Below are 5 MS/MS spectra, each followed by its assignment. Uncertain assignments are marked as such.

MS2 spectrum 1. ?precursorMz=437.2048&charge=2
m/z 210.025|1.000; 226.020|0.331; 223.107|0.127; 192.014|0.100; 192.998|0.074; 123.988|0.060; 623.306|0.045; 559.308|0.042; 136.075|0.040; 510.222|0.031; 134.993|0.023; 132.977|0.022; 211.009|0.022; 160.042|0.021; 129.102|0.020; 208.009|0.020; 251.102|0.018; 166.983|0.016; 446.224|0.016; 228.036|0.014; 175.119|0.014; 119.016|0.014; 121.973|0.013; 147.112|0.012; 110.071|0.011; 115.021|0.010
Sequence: SYLSM[+15.9949]EK (0.60)
Measured neutral mass: 872.395 Da
Identified fragments: 129.102 is y1-H2O; 136.075 is Imm-Y; 147.112 is y1; 223.107 is a2; 251.102 is b2; 446.224 is y4-CH4SO; 510.222 is y4; 559.308 is y5-CH4SO; 623.306 is y5

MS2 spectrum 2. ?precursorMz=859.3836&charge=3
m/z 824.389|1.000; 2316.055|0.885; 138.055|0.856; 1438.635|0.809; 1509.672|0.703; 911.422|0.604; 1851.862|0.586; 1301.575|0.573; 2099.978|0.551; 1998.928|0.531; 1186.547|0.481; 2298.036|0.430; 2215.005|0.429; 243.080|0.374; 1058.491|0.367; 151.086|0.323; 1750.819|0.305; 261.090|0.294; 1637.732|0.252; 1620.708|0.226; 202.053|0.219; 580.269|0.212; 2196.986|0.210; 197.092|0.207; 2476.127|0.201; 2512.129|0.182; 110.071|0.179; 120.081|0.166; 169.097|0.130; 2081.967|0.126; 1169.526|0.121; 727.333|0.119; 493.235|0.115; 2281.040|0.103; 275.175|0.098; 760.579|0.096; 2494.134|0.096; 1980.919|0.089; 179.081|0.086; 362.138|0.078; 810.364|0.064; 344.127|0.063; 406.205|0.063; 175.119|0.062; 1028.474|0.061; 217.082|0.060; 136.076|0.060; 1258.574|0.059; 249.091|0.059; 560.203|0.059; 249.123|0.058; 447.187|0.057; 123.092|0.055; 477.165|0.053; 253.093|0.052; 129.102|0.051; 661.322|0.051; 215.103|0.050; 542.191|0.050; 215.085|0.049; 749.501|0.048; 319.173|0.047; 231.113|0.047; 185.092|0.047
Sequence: [+42.0106]-AM[+15.9949]TDTFTLQAHDQFSPFSSSSGR (0.80)
Measured neutral mass: 2575.129 Da
Identified fragments: 110.071 is Imm-H; 120.081 is Imm-F; 151.086 is y3-H2O^2; 175.119 is y1; 185.092 is int. SP; 197.092 is b2-CH4SO; 217.082 is int. TD; 231.113 is int. TF-H2O; 243.080 is b2-H2O; 249.091 is int. M[+15.9949]T; 249.123 is int. TF; 253.093 is int. HD; 261.090 is b2; 319.173 is y3; 344.127 is b3-H2O; 362.138 is b3; 406.205 is y4; 477.165 is b4; 493.235 is y5; 560.203 is b5-H2O; 580.269 is y6; 727.333 is y7; 810.364 is y15-H2O^2; 824.389 is y8; 911.422 is y9; 1058.491 is y10; 1169.526 is y11-NH3; 1186.547 is y11; 1301.575 is y12; 1438.635 is y13; 1509.672 is y14; 1620.708 is y15-NH3; 1637.732 is y15; 1750.819 is y16; 1851.862 is y17; 1980.919 is y18-H2O; 1998.928 is y18; 2081.967 is y19-H2O; 2099.978 is y19; 2196.986 is y20-H2O; 2215.005 is y20; 2298.036 is y21-H2O; 2316.055 is y21

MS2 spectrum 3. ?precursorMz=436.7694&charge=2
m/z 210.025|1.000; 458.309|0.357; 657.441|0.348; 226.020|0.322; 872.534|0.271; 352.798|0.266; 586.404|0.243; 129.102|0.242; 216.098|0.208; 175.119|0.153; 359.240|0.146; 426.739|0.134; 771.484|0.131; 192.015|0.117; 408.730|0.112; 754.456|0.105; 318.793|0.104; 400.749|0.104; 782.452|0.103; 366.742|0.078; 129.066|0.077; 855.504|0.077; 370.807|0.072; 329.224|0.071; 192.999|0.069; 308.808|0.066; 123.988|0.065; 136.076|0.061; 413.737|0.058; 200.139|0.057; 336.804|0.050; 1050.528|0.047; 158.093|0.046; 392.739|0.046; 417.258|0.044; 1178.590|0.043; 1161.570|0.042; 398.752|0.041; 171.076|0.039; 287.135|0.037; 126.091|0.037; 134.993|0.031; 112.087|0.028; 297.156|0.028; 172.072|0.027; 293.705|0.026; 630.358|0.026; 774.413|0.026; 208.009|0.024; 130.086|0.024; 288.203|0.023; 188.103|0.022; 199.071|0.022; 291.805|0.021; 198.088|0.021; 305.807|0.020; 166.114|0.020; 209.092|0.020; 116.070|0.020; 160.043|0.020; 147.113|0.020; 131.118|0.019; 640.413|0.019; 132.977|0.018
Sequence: TNAKVALR (0.99)
Chemical formula: C37H69N13O11; From protein: Acetyl-CoA carboxylase 1 (ACACA, Q13085); Location: 1073-1080; Measured neutral mass: 871.524 Da
Identified fragments: 112.087 is Imm-R-NH3; 158.093 is y1-NH3; 175.119 is y1; 188.103 is a2; 198.088 is b2-H2O; 199.071 is b2-NH3; 216.098 is b2; 287.135 is b3; 288.203 is y2; 293.705 is y5^2; 329.224 is y6^2; 359.240 is y3; 458.309 is y4; 586.404 is y5; 640.413 is y6-NH3; 657.441 is y6; 754.456 is y7-NH3; 771.484 is y7; 872.534 is parent

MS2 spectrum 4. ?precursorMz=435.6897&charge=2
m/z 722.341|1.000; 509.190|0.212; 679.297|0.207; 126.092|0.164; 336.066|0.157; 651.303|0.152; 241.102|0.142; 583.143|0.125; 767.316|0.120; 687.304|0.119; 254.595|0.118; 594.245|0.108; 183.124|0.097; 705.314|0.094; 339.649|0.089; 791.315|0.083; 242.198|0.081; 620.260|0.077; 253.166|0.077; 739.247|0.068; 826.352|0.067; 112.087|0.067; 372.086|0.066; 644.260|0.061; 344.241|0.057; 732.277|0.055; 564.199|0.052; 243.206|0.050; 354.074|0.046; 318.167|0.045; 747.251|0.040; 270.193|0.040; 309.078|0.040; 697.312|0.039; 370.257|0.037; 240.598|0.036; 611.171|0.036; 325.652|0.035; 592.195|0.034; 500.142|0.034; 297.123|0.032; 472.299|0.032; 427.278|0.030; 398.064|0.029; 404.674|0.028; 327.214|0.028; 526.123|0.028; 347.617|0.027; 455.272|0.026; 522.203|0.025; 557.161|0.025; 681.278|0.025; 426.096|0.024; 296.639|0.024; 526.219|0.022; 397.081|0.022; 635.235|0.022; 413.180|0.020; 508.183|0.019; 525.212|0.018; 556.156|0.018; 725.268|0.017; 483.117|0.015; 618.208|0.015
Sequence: none found
Measured neutral mass: 869.365 Da

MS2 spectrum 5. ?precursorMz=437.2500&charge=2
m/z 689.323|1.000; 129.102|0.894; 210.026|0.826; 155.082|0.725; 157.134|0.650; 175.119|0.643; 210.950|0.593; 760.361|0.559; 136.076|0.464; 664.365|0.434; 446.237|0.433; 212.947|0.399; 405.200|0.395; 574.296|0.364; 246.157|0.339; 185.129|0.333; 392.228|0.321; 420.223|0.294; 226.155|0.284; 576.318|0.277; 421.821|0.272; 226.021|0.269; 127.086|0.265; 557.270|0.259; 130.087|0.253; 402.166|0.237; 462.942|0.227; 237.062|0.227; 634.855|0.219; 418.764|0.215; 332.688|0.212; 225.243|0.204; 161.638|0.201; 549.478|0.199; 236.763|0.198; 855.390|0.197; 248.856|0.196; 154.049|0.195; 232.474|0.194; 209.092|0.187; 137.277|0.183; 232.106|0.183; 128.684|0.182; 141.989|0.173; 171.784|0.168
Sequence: not identified
Measured neutral mass: 872.485 Da

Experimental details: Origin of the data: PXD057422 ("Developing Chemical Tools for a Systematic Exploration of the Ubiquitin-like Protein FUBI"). Species of origin: Homo sapiens. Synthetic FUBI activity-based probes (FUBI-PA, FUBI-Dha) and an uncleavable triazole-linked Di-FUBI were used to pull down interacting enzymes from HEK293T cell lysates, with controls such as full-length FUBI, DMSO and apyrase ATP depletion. Proteins were cut into peptides with trypsin. The mass spectrometer was Orbitrap Exploris 480. Note that fragments of known charge are reported as if singly charged.